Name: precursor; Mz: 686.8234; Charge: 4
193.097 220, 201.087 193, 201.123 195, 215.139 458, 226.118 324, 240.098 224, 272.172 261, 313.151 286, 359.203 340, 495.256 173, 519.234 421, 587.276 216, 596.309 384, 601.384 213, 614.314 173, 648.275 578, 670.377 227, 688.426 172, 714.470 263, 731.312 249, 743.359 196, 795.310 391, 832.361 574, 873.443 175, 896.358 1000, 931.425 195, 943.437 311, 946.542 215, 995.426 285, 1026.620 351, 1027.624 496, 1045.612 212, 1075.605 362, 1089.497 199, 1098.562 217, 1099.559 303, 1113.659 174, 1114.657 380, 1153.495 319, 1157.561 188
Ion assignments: 272.172: y_2 +PR | 359.203: y_3 +S | 519.234: y_4 +C[Carbamidomethyl] | 648.275: y_5 +E | 795.310: y_6 +M[Oxidation] | 896.358: y_7 +T | 995.426: y_8 +V | 1153.495: y_10 +GT | 215.139: b_2 +IT | 614.314: b_6 | 1157.561: b_11 | 731.312: y_6-CH4SO | 832.361: y_7-CH4SO | 931.425: y_8-CH4SO | 1089.497: y_10-CH4SO | 596.309: b_6-H2O | 313.151: PQS internal
Assignment: ITPQSSITEAELTGYGTVTM[Oxidation]EC[Carbamidomethyl]SPR
Confidence in the match: probable, 90%
Modifications: oxidation on M20 and carbamidomethylation on C22; Formula: C114H186N30O44S2; Monoisotopic mass: 2743.2681 Da; Bonds covered: 11 of 24; Precursor neutral mass: 2743.264 Da

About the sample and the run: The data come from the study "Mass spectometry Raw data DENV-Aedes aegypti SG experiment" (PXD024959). Species listed for the study: Aedes aegypti and Dengue virus. The digest was prepared with trypsin.